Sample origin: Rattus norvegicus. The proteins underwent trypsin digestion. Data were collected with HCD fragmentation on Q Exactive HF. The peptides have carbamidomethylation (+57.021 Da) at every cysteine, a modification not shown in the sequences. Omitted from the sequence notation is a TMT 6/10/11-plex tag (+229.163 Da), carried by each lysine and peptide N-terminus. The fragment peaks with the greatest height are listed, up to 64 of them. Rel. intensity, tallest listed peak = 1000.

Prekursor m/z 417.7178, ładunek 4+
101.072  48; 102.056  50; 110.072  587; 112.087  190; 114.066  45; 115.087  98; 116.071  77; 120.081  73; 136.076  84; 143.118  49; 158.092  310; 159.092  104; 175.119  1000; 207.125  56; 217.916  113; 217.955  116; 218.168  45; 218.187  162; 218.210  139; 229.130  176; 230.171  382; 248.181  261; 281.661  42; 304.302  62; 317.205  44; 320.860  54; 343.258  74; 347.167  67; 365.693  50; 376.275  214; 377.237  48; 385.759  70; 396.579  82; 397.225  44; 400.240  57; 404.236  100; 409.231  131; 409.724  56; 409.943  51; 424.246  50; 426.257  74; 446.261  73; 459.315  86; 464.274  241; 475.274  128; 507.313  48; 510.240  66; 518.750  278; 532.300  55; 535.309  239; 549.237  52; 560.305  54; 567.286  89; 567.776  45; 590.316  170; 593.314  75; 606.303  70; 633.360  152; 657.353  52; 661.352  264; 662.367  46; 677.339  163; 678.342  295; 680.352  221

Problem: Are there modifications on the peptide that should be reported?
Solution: None.

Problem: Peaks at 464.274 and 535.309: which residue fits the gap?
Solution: Subtraction gives 71.035, which matches the residue mass of alanine (A) (71.037).

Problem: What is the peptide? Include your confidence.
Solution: FSAPPSRPHDGDR (98%)

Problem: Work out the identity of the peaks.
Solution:
110.072 imm. H
112.087 imm. R-NH3
120.081 imm. F
158.092 y1-NH3
175.119 y1
230.171 tag ion
347.167 y3
377.237 b1
446.261 b2-H2O
464.274 b2
507.313 a3
510.240 y9-NH3++
518.750 y9++
535.309 b3
567.286 y10++
661.352 b10++